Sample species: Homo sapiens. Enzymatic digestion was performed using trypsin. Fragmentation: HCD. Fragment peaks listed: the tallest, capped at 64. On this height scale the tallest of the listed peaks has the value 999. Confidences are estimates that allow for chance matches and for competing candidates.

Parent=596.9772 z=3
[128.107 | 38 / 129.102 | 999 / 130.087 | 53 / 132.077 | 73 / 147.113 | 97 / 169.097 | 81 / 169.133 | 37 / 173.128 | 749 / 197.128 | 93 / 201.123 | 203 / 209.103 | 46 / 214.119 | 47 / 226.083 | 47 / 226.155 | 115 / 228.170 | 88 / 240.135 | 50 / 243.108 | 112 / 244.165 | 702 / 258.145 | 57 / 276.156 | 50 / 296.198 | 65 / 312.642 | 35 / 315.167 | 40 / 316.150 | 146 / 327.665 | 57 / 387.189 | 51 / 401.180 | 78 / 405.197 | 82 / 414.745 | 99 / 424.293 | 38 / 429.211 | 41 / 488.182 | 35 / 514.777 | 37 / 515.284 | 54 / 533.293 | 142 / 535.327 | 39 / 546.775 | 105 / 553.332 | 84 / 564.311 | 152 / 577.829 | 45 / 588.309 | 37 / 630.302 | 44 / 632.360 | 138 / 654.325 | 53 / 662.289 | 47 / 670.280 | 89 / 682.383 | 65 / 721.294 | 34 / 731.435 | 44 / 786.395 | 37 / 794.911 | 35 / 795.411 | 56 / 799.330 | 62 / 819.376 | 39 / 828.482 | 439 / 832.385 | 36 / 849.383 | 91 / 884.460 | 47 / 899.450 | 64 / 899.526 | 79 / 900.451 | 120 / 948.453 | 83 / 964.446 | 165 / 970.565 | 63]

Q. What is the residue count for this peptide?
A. It has 16 residues.

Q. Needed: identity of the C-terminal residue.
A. Lysine, K.

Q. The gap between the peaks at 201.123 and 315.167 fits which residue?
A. gap=114.044; residue=asparagine (N); residue mass=114.043

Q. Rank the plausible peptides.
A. TVNQQTM[Oxidation]AAPVVKEEK (firm, 99%)

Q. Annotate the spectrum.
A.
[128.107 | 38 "unknown" / 129.102 | 999 "y(1)-H2O" / 130.087 | 53 "y(1)-NH3" / 132.077 | 73 "unknown" / 147.113 | 97 "y(1)" / 169.097 | 81 "unknown" / 169.133 | 37 "unknown" / 173.128 | 749 "a(2)" / 197.128 | 93 "unknown" / 201.123 | 203 "b(2)" / 209.103 | 46 "unknown" / 214.119 | 47 "unknown" / 226.083 | 47 "unknown" / 226.155 | 115 "unknown" / 228.170 | 88 "unknown" / 240.135 | 50 "int. AAP" / 243.108 | 112 "unknown" / 244.165 | 702 "unknown" / 258.145 | 57 "y(2)-H2O" / 276.156 | 50 "y(2)" / 296.198 | 65 "int. PVV" / 312.642 | 35 "unknown" / 315.167 | 40 "b(3)" / 316.150 | 146 "unknown" / 327.665 | 57 "unknown" / 387.189 | 51 "y(3)-H2O" / 401.180 | 78 "unknown" / 405.197 | 82 "y(3)" / 414.745 | 99 "y(7)++" / 424.293 | 38 "int. PVVK" / 429.211 | 41 "unknown" / 488.182 | 35 "unknown" / 514.777 | 37 "unknown" / 515.284 | 54 "y(4)-H2O" / 533.293 | 142 "y(4)" / 535.327 | 39 "unknown" / 546.775 | 105 "unknown" / 553.332 | 84 "int. PVVKE" / 564.311 | 152 "unknown" / 577.829 | 45 "unknown" / 588.309 | 37 "unknown" / 630.302 | 44 "unknown" / 632.360 | 138 "y(5)" / 654.325 | 53 "b(6)-H2O" / 662.289 | 47 "unknown" / 670.280 | 89 "unknown" / 682.383 | 65 "unknown" / 721.294 | 34 "unknown" / 731.435 | 44 "y(6)" / 786.395 | 37 "y(14)-NH3++" / 794.911 | 35 "y(14)++" / 795.411 | 56 "y(14)++ iso1" / 799.330 | 62 "unknown" / 819.376 | 39 "b(7)" / 828.482 | 439 "y(7)" / 832.385 | 36 "unknown" / 849.383 | 91 "unknown" / 884.460 | 47 "unknown" / 899.450 | 64 "unknown" / 899.526 | 79 "y(8)" / 900.451 | 120 "unknown" / 948.453 | 83 "unknown" / 964.446 | 165 "unknown" / 970.565 | 63 "y(9)"]